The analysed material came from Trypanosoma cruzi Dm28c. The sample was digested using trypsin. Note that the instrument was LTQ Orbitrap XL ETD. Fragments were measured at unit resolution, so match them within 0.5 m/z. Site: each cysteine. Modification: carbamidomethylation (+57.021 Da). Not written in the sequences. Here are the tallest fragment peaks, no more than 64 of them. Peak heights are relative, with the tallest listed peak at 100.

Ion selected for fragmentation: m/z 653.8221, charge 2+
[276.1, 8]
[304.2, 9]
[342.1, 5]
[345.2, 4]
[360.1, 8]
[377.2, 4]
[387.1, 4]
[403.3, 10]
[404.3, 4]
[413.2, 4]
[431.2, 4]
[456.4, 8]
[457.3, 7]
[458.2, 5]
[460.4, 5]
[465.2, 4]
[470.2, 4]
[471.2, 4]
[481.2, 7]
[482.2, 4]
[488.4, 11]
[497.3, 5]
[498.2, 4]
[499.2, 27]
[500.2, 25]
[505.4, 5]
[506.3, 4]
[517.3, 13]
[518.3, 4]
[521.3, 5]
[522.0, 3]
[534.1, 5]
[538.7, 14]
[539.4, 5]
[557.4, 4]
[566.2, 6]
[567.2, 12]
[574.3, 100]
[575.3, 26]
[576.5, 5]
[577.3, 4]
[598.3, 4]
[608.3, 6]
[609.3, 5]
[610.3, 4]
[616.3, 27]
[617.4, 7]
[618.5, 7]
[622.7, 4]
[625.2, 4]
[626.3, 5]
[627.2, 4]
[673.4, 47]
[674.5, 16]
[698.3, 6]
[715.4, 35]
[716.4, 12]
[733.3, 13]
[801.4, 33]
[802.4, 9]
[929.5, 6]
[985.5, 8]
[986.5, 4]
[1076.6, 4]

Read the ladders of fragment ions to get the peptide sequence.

The precursor's neutral mass is 1305.630 Da, given m/z 653.8221 and charge 2+.

y series, read from the C-terminus, starting from water plus a proton (19.018):
y2 304.2: +285.2 = a gap (could be E + R, or V + W, in either order)
y3 403.3: +99.1 = V
y4 517.3: +114.0 = N
y5 574.3: +57.0 = G
y6 673.4: +99.1 = V
y7 801.4: +128.0 = K/Q
y8 929.5: +128.1 = K/Q
y9 1076.6: +147.1 = F
From the end of the y ladder to the whole peptide (MH+): 230.0 = a gap (could be D + D, or E + T, or M + V, in either order)

The steps fix (230.0 Da)F(K/Q)(K/Q)VGNV(285.2 Da), where a mass stands for residues that they leave open.

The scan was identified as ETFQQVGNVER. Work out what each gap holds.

ET accounts for the 230.0 gap (calc. 230.090).
ER accounts for the 285.2 gap (calc. 285.144).
Whole peptide: calculated 1305.631 Da, measured 1305.630.

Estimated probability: 0.99
Interpreted peaks: 574.3 (y5); 673.4 (y6); 715.4 (b6-H2O); 801.4 (y7); 499.2 (y4-H2O); 616.3 (b5-H2O); 575.3 (y5 13C); 674.5 (y6 13C); 538.7 (y9++); 733.3 (b6); 517.3 (y4); 716.4 (b6-H2O 13C); 488.4 (b4-H2O); 403.3 (y3); 304.2 (y2); 802.4 (y7 13C); 456.4 (y8-H2O++); 985.5 (b9-H2O); 929.5 (y8); 518.3 (y4 13C); 1076.6 (y9); 404.3 (y3 13C); 557.4 (y5-NH3)